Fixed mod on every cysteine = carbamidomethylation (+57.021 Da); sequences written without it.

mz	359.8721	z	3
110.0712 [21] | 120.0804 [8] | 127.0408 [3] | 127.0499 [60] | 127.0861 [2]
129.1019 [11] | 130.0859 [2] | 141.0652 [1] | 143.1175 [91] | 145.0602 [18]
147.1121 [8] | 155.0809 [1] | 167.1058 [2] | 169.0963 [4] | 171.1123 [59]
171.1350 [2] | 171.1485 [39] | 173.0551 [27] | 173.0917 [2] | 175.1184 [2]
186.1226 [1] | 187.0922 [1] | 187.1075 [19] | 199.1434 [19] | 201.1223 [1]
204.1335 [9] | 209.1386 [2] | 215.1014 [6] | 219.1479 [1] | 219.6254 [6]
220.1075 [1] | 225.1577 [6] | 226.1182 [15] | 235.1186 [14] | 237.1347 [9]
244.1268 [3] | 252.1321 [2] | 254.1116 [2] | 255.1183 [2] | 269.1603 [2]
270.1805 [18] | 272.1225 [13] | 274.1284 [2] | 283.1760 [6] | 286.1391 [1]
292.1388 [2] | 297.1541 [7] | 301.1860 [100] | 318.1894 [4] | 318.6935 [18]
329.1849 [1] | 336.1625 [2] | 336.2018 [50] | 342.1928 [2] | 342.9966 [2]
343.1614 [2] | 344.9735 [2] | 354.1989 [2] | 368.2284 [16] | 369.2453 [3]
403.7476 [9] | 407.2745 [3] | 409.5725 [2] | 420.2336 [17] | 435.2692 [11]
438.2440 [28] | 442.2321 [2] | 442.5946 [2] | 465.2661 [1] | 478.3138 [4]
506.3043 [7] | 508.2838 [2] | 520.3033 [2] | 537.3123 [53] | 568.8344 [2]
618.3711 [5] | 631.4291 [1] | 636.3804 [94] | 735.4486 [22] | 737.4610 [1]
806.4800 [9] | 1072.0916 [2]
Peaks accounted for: y1 (147.1121); y2 (204.1335); y3 (301.1860); y4 (438.2440); y4^2 (219.6254); y5 (537.3123); y5^2 (269.1603); y6 (636.3804); y6^2 (318.6935); y7 (735.4486); y7^2 (368.2284); y8 (806.4800); y8^2 (403.7476); b2 (173.0551); b3 (272.1225); b4 (343.1614); b5 (442.2321); y1-18 (129.1019); y1-17 (130.0859); y2-18 (186.1226); y2-17 (187.1075); y3-18 (283.1760); y4-18 (420.2336); b3-18 (254.1116); a2 (145.0602); a3 (244.1268); p-17^3 (354.1989); internal-PG-28 (127.0861); internal-VA-28 (143.1175); internal-PG (155.0809); internal-VA (171.1123); internal-VV-28 (171.1485); internal-VV (199.1434); internal-VH-28 (209.1386); internal-DV (215.1014); internal-HP (235.1186); internal-VH (237.1347); internal-VAV (270.1805); internal-DVA (286.1391); internal-HPG (292.1388); internal-VVH (336.2018); internal-VAVV (369.2453); internal-VVVH (435.2692); immonium H (110.0712)
Proposed sequence: GDVAVVVHPGK
Certainty: 0.99
Precursor error: -3.1 ppm | Explained intensity: 83% | Protein: Dihydropyrimidinase-related protein 5 (DPYSL5, Q9BPU6) | Species: Homo sapiens | Measured neutral mass: 1076.594 Da | Order not fixed by the main ion series: G1-D2

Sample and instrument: The sample is from Homo sapiens. Fragmentation: HCD.